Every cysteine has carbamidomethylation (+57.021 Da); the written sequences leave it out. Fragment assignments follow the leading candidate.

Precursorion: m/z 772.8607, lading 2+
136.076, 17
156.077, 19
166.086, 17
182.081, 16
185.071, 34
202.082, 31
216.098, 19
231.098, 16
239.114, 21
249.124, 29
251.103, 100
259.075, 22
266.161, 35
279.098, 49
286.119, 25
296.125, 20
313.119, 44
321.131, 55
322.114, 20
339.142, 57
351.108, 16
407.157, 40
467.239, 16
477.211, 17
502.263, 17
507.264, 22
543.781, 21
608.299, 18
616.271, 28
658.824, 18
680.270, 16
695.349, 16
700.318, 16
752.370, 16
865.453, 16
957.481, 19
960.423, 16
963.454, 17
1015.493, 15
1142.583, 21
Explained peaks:
y1: 166.086
b2: 202.082
y2-64: 249.124
y2: 313.119
b3-18: 321.131
b3-17: 322.114
b3: 339.142
b4: 467.239
y5-64: 616.271
y5: 680.270
b6: 695.349
b7: 752.370
b8: 865.453
y8: 963.454
y10-64: 1142.583
Possible sequences: {"SNHKDLGIHTEM[Oxidation]F": 0.99}
Modified residues: oxidation on M12
Formula: C66H101N19O22S
Monoisotopic mass: 1543.7089 Da
Error: -1.3 ppm
Bond coverage: 9 of 12
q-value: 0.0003
Species: Caenorhabditis elegans
Observed mass: 1543.707 Da
Residues whose order the peaks leave open: S1-N2, H9-E11

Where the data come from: Species: Caenorhabditis elegans. Sample conditions: strain: syp-4::ha(ie29); gfp::cosa-1(meIs8); genotype: HA-tagged SYP-4, GFP-tagged COSA-1; material: meiotic nuclei from germline; time: young adult (48 hours after L1); medium: peptone-enriched nematode growth medium with E. coli OP50; treatment: bait: anti-HA antibody (SYP-4::HA); extract: anti-HA immunoprecipitation, in-gel digestion. Proteins were cut into peptides with chymotrypsin.